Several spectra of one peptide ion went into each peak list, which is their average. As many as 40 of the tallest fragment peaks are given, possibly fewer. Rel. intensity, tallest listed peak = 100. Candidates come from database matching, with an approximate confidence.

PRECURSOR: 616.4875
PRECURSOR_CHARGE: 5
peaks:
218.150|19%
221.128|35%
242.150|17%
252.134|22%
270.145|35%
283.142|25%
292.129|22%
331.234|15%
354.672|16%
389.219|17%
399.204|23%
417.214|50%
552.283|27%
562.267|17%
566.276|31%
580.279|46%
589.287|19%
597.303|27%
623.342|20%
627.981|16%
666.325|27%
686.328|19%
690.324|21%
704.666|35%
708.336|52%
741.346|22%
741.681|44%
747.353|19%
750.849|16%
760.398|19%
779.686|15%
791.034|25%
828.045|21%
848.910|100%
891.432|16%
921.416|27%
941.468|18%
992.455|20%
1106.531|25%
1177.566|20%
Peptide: PATFYQMQDN[+0.9840]GKPVEGHASQMHYELAK, very high, 99%
Organism: Escherichia coli
Order taken from the database: P1-T3, G11-K12, P13-V14, G16-H17, S19-Q20, Y23-E24, A26-K27
Annotated peaks: y(2) = 218.150, a(3) = 242.150, b(3)-H2O = 252.134, b(3) = 270.145, internal-YQ = 292.129, y(3) = 331.234, a(4) = 389.219, b(4)-H2O = 399.204, b(4) = 417.214, a(5) = 552.283, b(5)-H2O = 562.267, y(15)³⁺ = 566.276, b(5) = 580.279, y(10)²⁺ = 589.287, y(5) = 623.342, y(17)³⁺ = 627.981, y(18)³⁺ = 666.325, y(12)²⁺ = 686.328, b(6)-H2O = 690.324, y(19)³⁺ = 704.666, b(6) = 708.336, y(20)³⁺ = 747.353, y(13)²⁺ = 750.849, y(6) = 760.398, y(21)³⁺ = 791.034, y(15)²⁺ = 848.910, y(7) = 891.432, y(17)²⁺ = 941.468, y(9) = 1106.531, y(10) = 1177.566

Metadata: Species sampled: Escherichia coli. The peptide ions were fragmented by HCD.